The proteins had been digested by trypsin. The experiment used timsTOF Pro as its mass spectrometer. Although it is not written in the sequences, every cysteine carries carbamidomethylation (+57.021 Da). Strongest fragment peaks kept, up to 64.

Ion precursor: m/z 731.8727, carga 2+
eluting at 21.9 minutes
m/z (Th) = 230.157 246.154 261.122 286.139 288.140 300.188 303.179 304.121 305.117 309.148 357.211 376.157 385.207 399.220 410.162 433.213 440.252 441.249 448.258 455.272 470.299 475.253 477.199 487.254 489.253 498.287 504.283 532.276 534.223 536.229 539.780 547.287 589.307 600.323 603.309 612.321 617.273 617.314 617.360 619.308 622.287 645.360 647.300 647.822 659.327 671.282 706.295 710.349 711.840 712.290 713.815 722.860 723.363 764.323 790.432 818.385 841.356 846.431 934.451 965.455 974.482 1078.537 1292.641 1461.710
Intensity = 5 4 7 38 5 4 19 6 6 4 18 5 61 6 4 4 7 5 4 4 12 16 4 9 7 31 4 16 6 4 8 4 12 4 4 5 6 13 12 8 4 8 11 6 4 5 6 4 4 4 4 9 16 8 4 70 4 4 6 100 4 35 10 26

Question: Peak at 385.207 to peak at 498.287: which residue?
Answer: The step is 113.080; leucine or isoleucine (L/I) has residue mass 113.084 and matches it.

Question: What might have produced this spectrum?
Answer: GIDVLFSNQWGAR 99%

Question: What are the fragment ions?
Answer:
246.154 y2
286.139 b3
303.179 y3
357.211 a4
385.207 b4
470.299 a5
475.253 int(DVLF)
489.253 y4
498.287 b5
539.780 y9++
589.307 y10++
617.314 y5
617.360 a6
645.360 b6
722.860 parent-H2O++
723.363 parent-NH3++
818.385 y7
846.431 b8
965.455 y8
974.482 b9
1078.537 y9
1292.641 y11